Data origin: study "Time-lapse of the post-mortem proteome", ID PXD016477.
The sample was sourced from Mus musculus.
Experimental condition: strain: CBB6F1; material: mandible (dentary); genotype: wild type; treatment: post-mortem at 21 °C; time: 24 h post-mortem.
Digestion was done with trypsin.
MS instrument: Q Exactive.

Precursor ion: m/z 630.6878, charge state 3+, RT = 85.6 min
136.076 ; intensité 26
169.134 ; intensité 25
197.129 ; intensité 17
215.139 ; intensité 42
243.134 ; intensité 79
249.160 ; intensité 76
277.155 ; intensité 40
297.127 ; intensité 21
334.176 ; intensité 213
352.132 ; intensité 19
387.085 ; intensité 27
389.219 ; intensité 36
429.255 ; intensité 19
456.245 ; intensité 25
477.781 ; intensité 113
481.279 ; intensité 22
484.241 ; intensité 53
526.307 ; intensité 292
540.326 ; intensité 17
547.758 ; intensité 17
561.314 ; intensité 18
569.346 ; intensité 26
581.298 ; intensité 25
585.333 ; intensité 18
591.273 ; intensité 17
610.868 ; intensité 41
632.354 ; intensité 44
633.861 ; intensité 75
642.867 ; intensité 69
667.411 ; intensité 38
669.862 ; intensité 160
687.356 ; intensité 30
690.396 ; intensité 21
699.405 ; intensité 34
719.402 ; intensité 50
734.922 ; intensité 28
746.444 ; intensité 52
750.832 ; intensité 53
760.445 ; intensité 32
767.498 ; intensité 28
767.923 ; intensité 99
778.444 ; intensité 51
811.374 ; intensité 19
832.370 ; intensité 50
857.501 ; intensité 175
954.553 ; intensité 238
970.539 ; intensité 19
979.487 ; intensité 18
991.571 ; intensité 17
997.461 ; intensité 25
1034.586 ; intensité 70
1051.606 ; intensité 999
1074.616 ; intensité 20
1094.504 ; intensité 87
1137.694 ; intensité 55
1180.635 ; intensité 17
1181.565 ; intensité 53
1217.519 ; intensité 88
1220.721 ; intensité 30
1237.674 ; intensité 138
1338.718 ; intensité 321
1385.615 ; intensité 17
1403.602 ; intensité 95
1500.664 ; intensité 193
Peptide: LEIPVTGEPPPKAIWSR
Estimated probability: 0.99
Formula: C88H140N22O24 | Explained intensity: 61% | Bonds covered: 11 of 16 | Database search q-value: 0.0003 | Protein: Myosin-binding protein C, slow-type (Mybpc1, A0A571BEN1) | Protein positions: 532-548 | Neutral mass: 1889.042 Da | Order not fixed by the main ion series: L1-E2, G7-E8, I14-R17
Labelled peaks: 169.134 is internal PV-CO; 197.129 is internal PV; 215.139 is a2; 243.134 is b2; 429.255 is y7^2; 477.781 is y8^2; 484.241 is internal PVTGE; 526.307 is y9^2; 561.314 is y4; 632.354 is y5; 669.862 is y12^2; 719.402 is y13^2; 760.445 is y6; 767.923 is y14^2; 857.501 is y7; 954.553 is y8; 1034.586 is y9-NH3; 1051.606 is y9; 1237.674 is y11; 1338.718 is y12